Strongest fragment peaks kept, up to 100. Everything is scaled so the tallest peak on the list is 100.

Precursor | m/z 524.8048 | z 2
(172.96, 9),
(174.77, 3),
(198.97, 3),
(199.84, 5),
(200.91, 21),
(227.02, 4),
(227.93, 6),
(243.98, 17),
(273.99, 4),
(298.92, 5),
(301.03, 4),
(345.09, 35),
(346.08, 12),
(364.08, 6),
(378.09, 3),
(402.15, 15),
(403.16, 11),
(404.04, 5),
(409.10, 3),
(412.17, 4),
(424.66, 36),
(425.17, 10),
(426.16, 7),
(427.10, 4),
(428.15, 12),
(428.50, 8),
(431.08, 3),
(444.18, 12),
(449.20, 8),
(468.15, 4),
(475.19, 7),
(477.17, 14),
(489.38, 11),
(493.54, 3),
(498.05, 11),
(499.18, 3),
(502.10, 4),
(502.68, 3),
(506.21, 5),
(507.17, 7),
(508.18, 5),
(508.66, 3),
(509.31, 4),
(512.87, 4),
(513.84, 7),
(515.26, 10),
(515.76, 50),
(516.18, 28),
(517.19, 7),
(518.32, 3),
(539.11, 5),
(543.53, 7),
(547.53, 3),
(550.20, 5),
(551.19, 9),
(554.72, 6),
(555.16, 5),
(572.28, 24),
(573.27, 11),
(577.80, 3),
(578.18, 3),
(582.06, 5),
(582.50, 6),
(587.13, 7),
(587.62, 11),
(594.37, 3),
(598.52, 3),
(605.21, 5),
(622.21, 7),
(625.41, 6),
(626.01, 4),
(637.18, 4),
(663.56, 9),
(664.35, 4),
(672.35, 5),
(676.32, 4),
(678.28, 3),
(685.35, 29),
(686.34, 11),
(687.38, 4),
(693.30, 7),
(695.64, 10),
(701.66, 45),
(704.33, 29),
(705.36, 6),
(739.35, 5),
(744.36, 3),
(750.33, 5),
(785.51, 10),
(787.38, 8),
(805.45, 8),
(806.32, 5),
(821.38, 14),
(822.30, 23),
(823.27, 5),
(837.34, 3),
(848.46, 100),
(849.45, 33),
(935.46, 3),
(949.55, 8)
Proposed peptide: VTYLQVTPK - 0.99
Theoretical neutral mass: 1047.5964 Da | Backbone bonds with an ion: 6 of 8 | Neutral mass: 1047.595 Da
Marked peaks: 172.96 = a2; 200.91 = b2; 227.02 = y2-NH3; 243.98 = y2; 345.09 = y3; 364.08 = b3; 424.66 = y7^2; 444.18 = y4; 449.20 = a4; 477.17 = b4; 515.76 = precursor-H2O^2; 572.28 = y5; 573.27 = y5+i; 587.13 = b5-H2O; 605.21 = b5; 685.35 = y6; 704.33 = b6; 705.36 = b6+i; 787.38 = b7-H2O; 805.45 = b7; 806.32 = b7+i; 848.46 = y7; 849.45 = y7+i

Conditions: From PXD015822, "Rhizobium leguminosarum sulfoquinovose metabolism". Organism: Rhizobium cf. leguminosarum. Proteolysis was carried out with trypsin. The instrument was LTQ Orbitrap Elite, and the fragmentation method was CID. Fragment tolerance: 0.5 m/z.